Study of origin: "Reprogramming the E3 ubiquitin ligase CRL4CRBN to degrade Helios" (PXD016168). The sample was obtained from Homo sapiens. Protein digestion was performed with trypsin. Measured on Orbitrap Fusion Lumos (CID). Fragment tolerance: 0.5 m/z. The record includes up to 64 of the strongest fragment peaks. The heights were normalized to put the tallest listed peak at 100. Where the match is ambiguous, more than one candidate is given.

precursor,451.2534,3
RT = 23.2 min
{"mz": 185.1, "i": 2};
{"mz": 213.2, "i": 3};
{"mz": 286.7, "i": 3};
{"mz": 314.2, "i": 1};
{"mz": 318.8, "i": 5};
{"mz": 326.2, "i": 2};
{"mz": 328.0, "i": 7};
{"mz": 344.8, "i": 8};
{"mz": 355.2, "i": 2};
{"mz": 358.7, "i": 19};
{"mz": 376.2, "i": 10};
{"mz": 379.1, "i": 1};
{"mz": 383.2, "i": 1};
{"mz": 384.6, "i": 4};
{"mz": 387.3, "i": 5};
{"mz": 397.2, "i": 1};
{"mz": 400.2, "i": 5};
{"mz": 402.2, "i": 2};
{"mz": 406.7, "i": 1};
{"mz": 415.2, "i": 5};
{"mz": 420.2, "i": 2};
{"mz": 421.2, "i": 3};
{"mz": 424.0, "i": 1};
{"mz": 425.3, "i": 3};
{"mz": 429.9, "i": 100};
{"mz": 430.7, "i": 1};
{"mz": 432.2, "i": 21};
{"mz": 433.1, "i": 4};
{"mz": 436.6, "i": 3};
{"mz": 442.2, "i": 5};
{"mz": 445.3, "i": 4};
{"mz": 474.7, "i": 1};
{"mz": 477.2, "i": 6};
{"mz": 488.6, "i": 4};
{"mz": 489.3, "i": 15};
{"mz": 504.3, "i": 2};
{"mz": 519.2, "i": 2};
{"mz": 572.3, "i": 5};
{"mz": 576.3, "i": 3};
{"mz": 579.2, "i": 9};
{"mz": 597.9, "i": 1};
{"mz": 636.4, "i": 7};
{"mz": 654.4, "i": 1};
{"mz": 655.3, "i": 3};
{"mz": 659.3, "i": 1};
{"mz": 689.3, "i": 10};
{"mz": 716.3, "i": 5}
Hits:
#1 [TMT6plex]-DAYHM[Oxidation]LK[TMT6plex], 99%
Modifications: a TMT 6/10/11-plex tag on the N-terminus, oxidation on M5 and a TMT 6/10/11-plex tag on K7 | Calculated monoisotopic mass: 1350.7372 Da | Precursor mass error: +0.9 ppm | Matched intensity: 33% | Backbone bonds with an ion: 5 of 6 | Neutral mass: 1350.738 Da
Annotation: 318.8 y_3++, 358.7 b_4++, 376.2 y_1+, 387.3 y_4++, 432.2 b_5++, 488.6 b_6++, 489.3 y_2+, 504.3 y_6++, 579.2 b_3+, 636.4 y_3+, 716.3 b_4+